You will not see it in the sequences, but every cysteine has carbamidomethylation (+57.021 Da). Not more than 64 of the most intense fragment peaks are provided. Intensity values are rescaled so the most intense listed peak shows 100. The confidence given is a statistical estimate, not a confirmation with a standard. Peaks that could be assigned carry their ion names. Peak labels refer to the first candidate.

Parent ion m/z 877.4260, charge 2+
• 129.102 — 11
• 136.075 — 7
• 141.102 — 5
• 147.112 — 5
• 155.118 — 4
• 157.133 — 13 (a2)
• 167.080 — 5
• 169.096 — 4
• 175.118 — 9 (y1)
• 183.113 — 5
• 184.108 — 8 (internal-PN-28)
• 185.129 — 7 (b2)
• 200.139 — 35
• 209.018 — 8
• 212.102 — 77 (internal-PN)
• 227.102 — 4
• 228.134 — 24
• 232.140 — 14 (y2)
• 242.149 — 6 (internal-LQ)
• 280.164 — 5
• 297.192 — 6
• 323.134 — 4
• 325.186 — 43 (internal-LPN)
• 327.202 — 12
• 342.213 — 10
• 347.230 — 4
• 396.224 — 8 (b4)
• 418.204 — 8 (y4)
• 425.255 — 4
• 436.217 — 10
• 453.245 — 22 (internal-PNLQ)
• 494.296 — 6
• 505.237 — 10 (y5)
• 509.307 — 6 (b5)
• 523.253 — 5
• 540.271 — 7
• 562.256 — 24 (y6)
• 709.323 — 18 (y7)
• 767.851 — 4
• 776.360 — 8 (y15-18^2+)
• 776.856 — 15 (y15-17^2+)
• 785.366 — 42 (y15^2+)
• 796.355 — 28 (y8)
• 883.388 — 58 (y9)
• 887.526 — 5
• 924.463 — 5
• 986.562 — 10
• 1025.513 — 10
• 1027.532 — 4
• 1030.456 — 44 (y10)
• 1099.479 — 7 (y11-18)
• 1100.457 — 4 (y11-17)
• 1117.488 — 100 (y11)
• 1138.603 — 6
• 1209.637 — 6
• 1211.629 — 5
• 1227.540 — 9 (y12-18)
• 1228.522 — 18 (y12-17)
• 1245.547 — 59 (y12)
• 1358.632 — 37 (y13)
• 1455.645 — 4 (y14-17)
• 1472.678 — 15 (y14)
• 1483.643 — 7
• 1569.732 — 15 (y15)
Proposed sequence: ALPNLQSFSSFGSGEGR (0.99)
PTMs: none
Formula: C76H116N22O26
Calculated monoisotopic mass: 1752.8431 Da
Precursor mass error: -3.2 ppm
Bonds covered: 14 of 16
Neutral mass: 1752.837 Da
Residues the ladder does not order: A1-L2, G14-E15
Likely also present: NIVVAVGGRPHIPEEVEGAKELAITSDDIFSLK, 4+, precursor 876.72. Ions: 147.112 y1, 228.134 b2, 327.202 b3, 347.230 y3, 494.296 y4, 924.463 y8, 1025.513 y9, 1138.603 y10, 1209.637 y11

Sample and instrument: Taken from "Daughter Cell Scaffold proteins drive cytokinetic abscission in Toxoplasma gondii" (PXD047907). Sample source (organism): Toxoplasma gondii GT1. The study characterises Daughter Cell Scaffold proteins (DCS1, DCS2, PP2A-B2/DCS3) needed for cytokinetic abscission in Toxoplasma gondii tachyzoites. HA-tagged auxin-degradable strains and the parental Tir1 strain were used in anti-HA co-immunoprecipitations, with input and bound fractions analysed by mass spectrometry to find interacting partners. Tachyzoite lysates immunoprecipitated with anti-HA (Protein A beads); inputs urea/trypsin digested, IPs digested with iST kit (Trypsin/LysC); nanoLC C18 90 min gradient on Q Exactive HF, DDA top20 HCD. The sample: material: tachyzoites. The proteins had been digested by trypsin.